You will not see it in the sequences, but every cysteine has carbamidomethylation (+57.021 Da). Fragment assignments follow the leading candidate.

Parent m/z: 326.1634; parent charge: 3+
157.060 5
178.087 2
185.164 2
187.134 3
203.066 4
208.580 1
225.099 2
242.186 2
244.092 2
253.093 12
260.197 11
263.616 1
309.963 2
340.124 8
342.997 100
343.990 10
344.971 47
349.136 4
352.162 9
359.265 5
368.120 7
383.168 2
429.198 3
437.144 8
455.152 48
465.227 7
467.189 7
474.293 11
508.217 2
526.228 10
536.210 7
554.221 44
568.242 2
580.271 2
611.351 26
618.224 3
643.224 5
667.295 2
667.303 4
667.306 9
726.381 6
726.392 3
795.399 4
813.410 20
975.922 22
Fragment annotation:
  242.186 y2-H2O
  260.197 y2
  359.265 y3
  474.293 y4
  611.351 y5
  726.381 y6
  795.399 y7-H2O
  813.410 y7
Possible peptides: {"YSDHDVIK": "99%"}
Monoisotopic mass: 975.4662 Da
Share of listed intensity explained: 17%
Backbone bonds with an ion: 6 of 7
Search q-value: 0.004
Termini: one end was not made by the enzyme
Residues the ladder does not order: I7-K8

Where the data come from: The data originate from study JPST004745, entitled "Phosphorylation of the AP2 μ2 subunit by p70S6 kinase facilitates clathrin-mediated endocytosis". The sample analysed here came from Rattus rattus. enzyme=trypsin. Run on LTQ Orbitrap Elite.